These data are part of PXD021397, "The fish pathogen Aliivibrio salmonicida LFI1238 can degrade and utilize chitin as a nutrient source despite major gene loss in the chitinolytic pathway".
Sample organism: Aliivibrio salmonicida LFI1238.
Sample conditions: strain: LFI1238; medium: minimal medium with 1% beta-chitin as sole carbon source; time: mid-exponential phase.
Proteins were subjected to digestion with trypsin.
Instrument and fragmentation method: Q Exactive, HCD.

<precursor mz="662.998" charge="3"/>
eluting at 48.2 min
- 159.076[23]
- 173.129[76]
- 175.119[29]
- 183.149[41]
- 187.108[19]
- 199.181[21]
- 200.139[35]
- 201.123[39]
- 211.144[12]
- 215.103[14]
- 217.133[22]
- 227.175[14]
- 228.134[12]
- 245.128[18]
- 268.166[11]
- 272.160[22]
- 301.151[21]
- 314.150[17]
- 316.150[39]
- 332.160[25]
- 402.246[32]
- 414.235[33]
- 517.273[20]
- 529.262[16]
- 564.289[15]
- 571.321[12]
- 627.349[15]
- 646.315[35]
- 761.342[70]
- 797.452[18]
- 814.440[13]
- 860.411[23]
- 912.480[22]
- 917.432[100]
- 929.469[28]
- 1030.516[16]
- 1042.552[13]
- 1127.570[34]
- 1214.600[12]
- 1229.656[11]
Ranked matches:
1) SLDVNPFSPIGVDEDQVR: 99%
Formula: C86H135N23O31 | Theoretical neutral mass: 1985.9694 Da | Explained intensity: 75% | Observed mass: 1985.972 Da | Stretches of unproven order: S1-L2, V4-N5, P6-F7, Q16-V17
Annotation:
- 173.13: a2
- 175.12: y1
- 183.15: int PI-CO
- 187.11: int DV-CO
- 200.14: int QV-CO
- 201.12: b2
- 211.14: int PI
- 215.10: int DV
- 217.13: int PF-CO
- 228.13: int QV
- 245.13: int PF
- 268.17: int PIG
- 314.15: int PFS-H2O
- 316.15: b3
- 332.16: int PFS
- 402.25: y3
- 517.27: y4
- 529.26: b5
- 564.29: y10++
- 646.32: y5
- 761.34: y6
- 860.41: b8
- 917.43: y8
- 1030.52: y9
- 1127.57: b11
- 1214.60: y11